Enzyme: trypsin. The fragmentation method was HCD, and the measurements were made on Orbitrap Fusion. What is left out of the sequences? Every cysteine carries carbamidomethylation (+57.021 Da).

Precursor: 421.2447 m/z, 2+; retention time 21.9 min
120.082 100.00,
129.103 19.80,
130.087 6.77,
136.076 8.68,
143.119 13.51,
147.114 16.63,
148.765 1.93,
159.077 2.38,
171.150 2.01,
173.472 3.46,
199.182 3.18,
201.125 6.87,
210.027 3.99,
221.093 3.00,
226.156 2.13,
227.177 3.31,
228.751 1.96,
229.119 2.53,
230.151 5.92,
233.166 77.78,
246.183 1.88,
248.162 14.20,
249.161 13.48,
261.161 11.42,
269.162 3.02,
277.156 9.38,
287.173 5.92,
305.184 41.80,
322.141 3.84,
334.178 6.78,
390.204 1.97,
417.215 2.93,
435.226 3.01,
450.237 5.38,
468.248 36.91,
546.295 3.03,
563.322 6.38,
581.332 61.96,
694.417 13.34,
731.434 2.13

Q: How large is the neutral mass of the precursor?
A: 840.475 Da, calculated as (m/z − 1.00728) × 2.

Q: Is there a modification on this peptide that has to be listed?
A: No modification to report.

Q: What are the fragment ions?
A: 120.082 imm(F); 233.166 a(2); 581.332 y(5); 305.184 y(3); 468.248 y(4); 129.103 y(1)-H2O; 147.114 y(1); 248.162 y(2); 249.161 int LY-CO; 694.417 y(6); 261.161 b(2); 277.156 int LY; 136.076 imm(Y); 334.178 int LYG; 130.087 y(1)-NH3; 563.322 y(5)-H2O; 230.151 y(2)-H2O; 287.173 y(3)-H2O; 450.237 y(4)-H2O; 322.141 int YGT; 227.177 int IL; 199.182 int IL-CO; 435.226 int LYGT; 221.093 int YG; 159.077 int GT

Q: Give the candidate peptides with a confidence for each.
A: FILYGTK (prob. 0.99)

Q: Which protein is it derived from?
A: cysteine desulfurase (csdB, Q1Q0I8, Kuenenia stuttgartiensis), residues 293 to 299.

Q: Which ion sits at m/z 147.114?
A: The m/z 147.114 peak is y(1), meaning the last residue (K), charge 1+.